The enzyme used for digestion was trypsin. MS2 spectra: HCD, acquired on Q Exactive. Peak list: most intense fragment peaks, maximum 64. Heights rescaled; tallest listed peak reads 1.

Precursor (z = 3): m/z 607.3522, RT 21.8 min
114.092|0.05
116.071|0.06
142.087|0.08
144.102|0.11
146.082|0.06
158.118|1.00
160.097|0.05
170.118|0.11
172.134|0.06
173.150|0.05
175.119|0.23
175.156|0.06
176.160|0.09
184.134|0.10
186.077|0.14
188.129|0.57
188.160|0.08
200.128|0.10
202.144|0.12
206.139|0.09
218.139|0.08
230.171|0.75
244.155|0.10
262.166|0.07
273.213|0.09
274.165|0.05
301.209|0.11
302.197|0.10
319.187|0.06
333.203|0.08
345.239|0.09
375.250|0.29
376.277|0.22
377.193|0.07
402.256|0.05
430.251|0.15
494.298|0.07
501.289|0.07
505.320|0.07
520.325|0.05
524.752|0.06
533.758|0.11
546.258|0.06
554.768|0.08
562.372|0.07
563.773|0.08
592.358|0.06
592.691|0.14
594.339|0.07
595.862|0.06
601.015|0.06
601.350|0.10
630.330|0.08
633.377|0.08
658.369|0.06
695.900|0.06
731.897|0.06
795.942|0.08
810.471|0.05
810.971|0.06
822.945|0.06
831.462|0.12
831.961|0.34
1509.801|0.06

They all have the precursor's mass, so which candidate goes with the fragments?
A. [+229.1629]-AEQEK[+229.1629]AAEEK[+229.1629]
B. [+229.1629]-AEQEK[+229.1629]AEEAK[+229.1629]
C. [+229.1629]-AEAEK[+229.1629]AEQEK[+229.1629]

Best fit: C

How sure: near certain, 99%
Labelled peaks: 230.171 intact tag; 376.277 y1; 430.251 b2; 301.209 b1; 601.350 precursor-H2O^3; 273.213 a1; 630.330 b4; 633.377 y3; 501.289 b3; 594.339 b7^2; 505.320 y2; 494.298 b5^2; 658.369 b8^2; 695.900 y8^2; 595.862 y6^2; 402.256 a2